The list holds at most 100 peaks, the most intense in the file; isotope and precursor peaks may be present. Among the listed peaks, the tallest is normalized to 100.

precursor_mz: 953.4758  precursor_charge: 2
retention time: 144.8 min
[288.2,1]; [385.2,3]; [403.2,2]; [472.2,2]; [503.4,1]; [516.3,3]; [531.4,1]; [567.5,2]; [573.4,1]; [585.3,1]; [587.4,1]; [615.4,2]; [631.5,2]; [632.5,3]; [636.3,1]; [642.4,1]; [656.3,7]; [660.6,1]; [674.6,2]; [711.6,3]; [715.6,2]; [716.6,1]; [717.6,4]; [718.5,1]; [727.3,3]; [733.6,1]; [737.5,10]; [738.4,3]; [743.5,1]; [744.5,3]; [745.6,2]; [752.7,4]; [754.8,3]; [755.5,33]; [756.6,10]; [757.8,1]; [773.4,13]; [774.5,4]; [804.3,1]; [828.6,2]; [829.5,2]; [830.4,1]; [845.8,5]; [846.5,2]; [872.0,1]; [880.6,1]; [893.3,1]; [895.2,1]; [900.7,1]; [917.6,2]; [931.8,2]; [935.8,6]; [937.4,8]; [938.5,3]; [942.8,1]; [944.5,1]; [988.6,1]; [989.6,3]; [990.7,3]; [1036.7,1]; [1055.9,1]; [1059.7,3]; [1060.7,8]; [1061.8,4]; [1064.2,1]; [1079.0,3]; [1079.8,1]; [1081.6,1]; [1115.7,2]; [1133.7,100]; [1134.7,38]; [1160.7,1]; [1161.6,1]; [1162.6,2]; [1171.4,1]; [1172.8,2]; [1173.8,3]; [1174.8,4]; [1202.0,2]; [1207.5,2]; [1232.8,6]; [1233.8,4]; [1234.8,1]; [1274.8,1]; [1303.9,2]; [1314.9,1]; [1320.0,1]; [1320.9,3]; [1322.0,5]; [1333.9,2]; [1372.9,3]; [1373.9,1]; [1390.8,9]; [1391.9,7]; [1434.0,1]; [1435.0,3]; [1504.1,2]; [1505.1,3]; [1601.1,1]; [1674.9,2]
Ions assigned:
717.6	y6
937.4	y8
1133.7	y10
1333.9	y12
1390.8	y13
1504.1	y14
752.7	y14^2
845.8	y15^2
403.2	b3
516.3	b4
674.6	b6
773.4	b7
1372.9	y13-H2O
385.2	b3-H2O
656.3	b6-H2O
755.5	b7-H2O
718.5	y6 13C
756.6	b7-H2O 13C
774.5	b7 13C
938.5	y8 13C
1134.7	y10 13C
1391.9	y13 13C
Top candidate: DTWIGTVPVGYADGWLR, near certain, 99%
Formula: C89H128N22O25; Calculated mass: 1904.9421 Da; Precursor mass error: -2.6 ppm; Intensity explained: 61%; Bond coverage: 8 of 16; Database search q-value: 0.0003; Source protein: Alanine racemase 1 (alr1, P10725); Protein positions: 275-291; Protein's organism: Bacillus subtilis

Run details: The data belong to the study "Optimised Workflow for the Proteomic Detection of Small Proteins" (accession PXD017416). The sample originates from Bacillus subtilis subsp. subtilis str. 168. Conditions of this sample: strain: 168 trp+; material: cells; extract: trypsin digest; method: LTQ Orbitrap Elite, CID. The digesting enzyme was trypsin. Which fragmentation method? CID. MS2 resolution: low (0.5 m/z tolerance).